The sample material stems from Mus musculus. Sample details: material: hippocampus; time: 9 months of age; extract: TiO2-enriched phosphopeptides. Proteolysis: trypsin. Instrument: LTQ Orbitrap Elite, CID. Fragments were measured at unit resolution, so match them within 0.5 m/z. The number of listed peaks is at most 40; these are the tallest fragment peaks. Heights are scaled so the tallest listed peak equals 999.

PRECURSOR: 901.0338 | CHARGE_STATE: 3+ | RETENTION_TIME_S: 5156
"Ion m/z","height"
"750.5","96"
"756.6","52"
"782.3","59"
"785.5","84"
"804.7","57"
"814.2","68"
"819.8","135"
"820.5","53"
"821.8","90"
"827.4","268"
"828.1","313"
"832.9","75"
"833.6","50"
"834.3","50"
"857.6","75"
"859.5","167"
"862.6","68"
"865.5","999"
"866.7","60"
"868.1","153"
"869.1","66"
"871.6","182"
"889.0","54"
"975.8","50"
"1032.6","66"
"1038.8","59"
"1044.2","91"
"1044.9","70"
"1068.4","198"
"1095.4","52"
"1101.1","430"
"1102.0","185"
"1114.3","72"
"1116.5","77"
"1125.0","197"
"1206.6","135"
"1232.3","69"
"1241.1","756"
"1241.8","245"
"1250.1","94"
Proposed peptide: DKEETEGNES(ph)SEATS(ph)PVNAIYSLA (confidence 0.25); or DKEETEGNESS(ph)EATS(ph)PVNAIYSLA (confidence 0.25); or DKEET(ph)EGNESSEATS(ph)PVNAIYSLA (confidence 0.10); or DKEETEGNESS(ph)EAT(ph)SPVNAIYSLA (confidence 0.05)
The site of the modification is ambiguous.
Neutral mass: 2700.080 Da
Assignments for the first candidate: 785.5 [b14-H2O²⁺], 975.8 [b17²⁺], 1068.4 [b19²⁺], 1125.0 [b20²⁺], 1206.6 [b21²⁺], 1241.1 [b22-H2O²⁺], 1250.1 [b22²⁺]